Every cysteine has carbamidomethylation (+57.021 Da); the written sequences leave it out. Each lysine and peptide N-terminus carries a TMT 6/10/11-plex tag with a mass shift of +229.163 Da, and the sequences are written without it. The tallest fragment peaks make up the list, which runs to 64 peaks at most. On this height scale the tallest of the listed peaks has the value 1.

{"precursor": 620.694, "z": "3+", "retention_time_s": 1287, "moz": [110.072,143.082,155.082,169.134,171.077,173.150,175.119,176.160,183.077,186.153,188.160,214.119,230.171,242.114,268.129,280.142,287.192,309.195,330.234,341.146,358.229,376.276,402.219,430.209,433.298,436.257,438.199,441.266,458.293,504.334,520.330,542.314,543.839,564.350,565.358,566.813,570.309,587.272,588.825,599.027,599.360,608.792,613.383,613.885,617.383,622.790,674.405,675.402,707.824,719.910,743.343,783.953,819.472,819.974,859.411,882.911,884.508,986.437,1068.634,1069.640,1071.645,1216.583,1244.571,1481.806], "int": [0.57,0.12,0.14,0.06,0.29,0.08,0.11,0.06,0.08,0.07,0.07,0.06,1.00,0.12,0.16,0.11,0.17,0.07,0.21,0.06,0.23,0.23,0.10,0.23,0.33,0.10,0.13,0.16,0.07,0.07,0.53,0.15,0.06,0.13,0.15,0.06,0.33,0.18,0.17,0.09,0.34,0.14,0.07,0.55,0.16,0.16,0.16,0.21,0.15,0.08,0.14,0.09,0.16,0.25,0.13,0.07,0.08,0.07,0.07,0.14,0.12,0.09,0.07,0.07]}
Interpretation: GAM(ox)EPPKGNQK [very strong]
PTMs: oxidation on M3; Chemical formula: C72[13C]12H141N18[15N]3O23S; Monoisotopic mass: 1859.0544 Da; Intensity explained: 34%; Cleavages seen: 7 of 10; Protein: Myomesin-1 (Myom1, Q62234); Taxon: Mus musculus; Measured neutral mass: 1859.060 Da; Order not fixed by the main ion series: M3-E4, P6-K7, G8-N9
Peak identities:
y1	376.276
y2	504.334
y4	675.402
y6++	565.358
y7++	613.885
b1	287.192
b2	358.229
b3-CH4SO	441.266
b4-CH4SO	570.309
a2	330.234
parent-CH4SO+++	599.360
cleaved tag	230.171

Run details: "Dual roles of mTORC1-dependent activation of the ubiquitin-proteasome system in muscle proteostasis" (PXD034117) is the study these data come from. Sample source (organism): Mus musculus. Proteolytic enzyme: trypsin. MS/MS acquired on Q Exactive HF.